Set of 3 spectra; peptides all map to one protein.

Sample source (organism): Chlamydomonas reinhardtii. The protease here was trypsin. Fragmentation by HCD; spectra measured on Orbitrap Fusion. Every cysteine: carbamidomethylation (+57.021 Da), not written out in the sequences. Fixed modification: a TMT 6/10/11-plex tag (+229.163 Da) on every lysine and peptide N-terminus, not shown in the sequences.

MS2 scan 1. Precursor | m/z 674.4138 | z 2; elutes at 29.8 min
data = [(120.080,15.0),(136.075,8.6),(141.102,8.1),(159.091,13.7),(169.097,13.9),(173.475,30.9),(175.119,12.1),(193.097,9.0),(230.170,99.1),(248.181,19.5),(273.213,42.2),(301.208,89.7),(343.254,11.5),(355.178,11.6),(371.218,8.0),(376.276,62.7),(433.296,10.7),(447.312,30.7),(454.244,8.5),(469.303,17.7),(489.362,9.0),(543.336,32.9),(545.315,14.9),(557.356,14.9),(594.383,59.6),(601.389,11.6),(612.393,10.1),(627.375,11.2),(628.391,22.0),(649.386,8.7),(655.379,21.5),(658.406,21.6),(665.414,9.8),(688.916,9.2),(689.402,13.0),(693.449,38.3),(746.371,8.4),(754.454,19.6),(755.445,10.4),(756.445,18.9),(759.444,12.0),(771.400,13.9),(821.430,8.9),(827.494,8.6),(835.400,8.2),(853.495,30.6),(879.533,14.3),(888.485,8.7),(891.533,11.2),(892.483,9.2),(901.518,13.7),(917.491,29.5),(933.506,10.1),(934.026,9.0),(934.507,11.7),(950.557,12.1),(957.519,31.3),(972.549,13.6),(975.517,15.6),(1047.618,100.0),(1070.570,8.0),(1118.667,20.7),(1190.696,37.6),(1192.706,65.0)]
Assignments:
imm(F) 120.080
int PA-CO 141.102
imm(W) 159.091
int PA 169.097
cleaved tag 230.170
a1 273.213
b1 301.208
int PAW 355.178
y1 376.276
y2 447.312
int PAWV 454.244
b3 469.303
y3 594.383
b4 655.379
p-H2O 2+ 665.414
y4 693.449
b5 754.454
y5 879.533
b6 901.518
y6 950.557
b7 972.549
y7 1047.618
Peptide candidates:
  APAWVFAK - near certain, 99%

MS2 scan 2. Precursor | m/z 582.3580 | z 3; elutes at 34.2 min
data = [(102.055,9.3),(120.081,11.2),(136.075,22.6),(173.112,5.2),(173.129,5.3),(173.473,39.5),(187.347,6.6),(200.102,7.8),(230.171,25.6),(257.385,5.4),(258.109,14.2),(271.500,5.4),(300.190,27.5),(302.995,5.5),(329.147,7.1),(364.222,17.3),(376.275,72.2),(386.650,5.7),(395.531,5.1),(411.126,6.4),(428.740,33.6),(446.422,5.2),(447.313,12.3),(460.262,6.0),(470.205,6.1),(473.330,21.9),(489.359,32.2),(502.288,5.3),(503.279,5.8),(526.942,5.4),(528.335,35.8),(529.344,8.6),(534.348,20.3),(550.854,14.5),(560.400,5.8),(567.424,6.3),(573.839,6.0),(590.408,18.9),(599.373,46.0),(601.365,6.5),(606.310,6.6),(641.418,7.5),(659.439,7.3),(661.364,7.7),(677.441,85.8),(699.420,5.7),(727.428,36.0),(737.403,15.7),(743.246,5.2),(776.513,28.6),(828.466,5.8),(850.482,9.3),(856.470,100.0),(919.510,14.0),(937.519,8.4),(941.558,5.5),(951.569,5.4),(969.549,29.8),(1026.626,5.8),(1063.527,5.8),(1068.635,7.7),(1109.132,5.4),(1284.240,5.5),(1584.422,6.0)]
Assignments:
imm(E) 102.055
int AQ 200.102
cleaved tag 230.171
int QE 258.109
int LVS 300.190
int AQE 329.147
y1 376.275
y2 489.359
b4 528.335
y3 590.408
b5 599.373
y4-H2O 659.439
y4 677.441
b6 727.428
y5 776.513
b7 856.470
a8 941.558
b8 969.549
b9 1068.635
Peptide candidates:
  AGGLAQELVSTLK - near certain, 99%

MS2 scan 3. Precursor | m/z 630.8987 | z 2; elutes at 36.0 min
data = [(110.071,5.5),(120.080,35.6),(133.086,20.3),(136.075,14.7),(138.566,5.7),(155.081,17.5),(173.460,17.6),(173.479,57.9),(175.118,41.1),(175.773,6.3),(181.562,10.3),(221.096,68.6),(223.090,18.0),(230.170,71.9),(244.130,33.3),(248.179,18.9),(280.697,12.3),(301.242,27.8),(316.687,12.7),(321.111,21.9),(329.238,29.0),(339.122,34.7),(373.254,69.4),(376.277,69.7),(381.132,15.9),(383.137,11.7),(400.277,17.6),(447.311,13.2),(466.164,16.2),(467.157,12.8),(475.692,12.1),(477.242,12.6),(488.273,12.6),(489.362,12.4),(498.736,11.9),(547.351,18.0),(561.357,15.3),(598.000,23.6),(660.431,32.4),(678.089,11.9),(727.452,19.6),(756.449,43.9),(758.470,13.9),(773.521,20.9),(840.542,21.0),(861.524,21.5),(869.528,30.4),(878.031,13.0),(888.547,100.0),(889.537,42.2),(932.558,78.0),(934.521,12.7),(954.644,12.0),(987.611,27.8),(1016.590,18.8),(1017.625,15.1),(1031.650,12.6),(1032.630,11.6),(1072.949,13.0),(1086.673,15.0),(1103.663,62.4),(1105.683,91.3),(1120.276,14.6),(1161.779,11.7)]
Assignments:
imm(F) 120.080
y1 175.118
cleaved tag 230.170
a1 301.242
b1 329.238
y3 373.254
b2 400.277
y4 488.273
b3 547.351
b4 660.431
b5 773.521
y7 861.524
b6 888.547
y8 932.558
b7 987.611
b8 1086.673
Peptide candidates:
  VAFLLDVVR - near certain, 99%

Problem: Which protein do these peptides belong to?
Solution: Glycoside hydrolase family 42 N-terminal domain-containing protein (CHLRE_02g117200v5, A0A2K3E3G4).

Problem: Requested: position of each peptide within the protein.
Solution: AGGLAQELVSTLK (119-131), VAFLLDVVR (180-188), APAWVFAK (189-196).

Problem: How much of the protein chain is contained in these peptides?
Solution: 5% of the protein: 30 of 617 residues.